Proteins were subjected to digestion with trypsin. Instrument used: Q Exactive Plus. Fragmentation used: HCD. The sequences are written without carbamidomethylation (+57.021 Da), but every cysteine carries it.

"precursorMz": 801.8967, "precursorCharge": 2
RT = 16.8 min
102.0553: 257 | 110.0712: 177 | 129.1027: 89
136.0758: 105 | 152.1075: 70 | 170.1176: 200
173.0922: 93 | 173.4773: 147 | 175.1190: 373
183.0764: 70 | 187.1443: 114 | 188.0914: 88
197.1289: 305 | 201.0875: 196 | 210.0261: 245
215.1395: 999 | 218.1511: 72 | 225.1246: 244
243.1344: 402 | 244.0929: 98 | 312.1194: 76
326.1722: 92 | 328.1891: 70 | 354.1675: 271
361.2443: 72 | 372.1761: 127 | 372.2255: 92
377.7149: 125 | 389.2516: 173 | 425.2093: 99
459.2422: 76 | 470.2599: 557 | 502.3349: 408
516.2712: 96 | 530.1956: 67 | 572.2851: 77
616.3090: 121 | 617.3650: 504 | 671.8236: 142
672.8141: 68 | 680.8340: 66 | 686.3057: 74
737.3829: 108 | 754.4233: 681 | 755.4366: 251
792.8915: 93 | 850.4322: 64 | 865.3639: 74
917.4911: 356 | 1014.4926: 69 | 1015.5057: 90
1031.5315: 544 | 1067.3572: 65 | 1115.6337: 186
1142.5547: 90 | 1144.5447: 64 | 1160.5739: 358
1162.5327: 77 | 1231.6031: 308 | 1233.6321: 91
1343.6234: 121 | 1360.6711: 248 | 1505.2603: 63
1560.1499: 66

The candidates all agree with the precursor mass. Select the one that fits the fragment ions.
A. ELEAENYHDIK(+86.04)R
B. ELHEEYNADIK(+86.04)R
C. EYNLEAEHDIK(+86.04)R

Answer: A
Looking at matched b and y ions, we get 18 for A, 8 for B and 6 for C.

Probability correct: 90%
Ion assignments:
m/z 215.14: a2
m/z 754.42: y5
m/z 1031.53: y7
m/z 617.37: y4
m/z 502.33: y3
m/z 243.13: b2
m/z 175.12: y1
m/z 1160.57: y8
m/z 917.49: y6
m/z 1231.60: y9
m/z 354.17: b3-H2O
m/z 102.06: a1
m/z 1360.67: y10
m/z 225.12: b2-H2O
m/z 201.09: internal EA
m/z 110.07: imm(H)
m/z 389.25: y2
m/z 671.82: y10-H2O 2+
m/z 372.18: b3
m/z 616.31: y9 2+
m/z 1343.62: y10-NH3
m/z 737.38: y11 2+
m/z 136.08: imm(Y)
m/z 425.21: b4-H2O
m/z 244.09: internal EN
m/z 516.27: y7 2+
m/z 173.09: internal EA-CO
m/z 792.89: prec-H2O 2+
m/z 372.23: y2-NH3
m/z 1142.55: y8-H2O
m/z 572.29: y8-NH3 2+
m/z 459.24: y6 2+
m/z 686.31: b6
m/z 183.08: internal EA-H2O
m/z 1014.49: y7-NH3
m/z 680.83: y10 2+